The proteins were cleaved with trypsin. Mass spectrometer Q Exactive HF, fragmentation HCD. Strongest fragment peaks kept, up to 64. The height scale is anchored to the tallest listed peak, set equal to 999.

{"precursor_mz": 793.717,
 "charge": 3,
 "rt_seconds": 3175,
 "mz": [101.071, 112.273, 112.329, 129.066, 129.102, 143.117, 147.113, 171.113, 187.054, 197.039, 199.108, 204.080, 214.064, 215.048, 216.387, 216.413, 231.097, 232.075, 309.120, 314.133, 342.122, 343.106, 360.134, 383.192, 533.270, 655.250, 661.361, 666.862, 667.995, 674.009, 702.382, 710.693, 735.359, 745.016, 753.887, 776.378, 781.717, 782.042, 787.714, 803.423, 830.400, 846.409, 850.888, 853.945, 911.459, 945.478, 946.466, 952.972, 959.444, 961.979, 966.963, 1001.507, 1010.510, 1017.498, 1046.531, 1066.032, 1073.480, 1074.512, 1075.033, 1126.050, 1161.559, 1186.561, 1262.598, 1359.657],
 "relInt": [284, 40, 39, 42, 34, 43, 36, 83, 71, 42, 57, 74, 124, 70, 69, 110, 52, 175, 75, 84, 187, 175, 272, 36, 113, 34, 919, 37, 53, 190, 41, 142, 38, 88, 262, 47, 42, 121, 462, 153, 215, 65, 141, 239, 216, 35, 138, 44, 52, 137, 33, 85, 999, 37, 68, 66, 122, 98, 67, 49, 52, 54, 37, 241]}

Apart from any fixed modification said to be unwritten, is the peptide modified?
No, none to report.

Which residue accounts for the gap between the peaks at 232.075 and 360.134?
That is a gap of 128.059, so it matches glutamine (Q) (residue mass 128.059).

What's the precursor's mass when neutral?
2378.129 Da, calculated as (m/z − 1.00728) × 3.

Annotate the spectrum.
1010.510 y19^2
661.361 y6
787.714 p-H2O^3
101.071 a1
360.134 b3
753.887 y14^2
853.945 y16^2
911.459 y17^2
674.009 y19^3
342.122 b3-H2O
232.075 b2
343.106 b3-NH3
803.423 y15^2
850.888 b16-H2O^2
961.979 y18^2
214.064 b2-H2O
1001.507 y19-H2O^2
314.133 internal PTD
171.113 internal PT-CO
204.080 a2
215.048 b2-NH3
1066.032 y20-NH3^2
199.108 internal PT
1126.050 y21^2
952.972 y18-H2O^2
702.382 y13^2
666.862 y12^2
147.113 y1
129.102 y1-H2O
655.250 b6-H2O

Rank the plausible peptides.
1) QCQPTDTVCASVRITDPSSSRK 0.99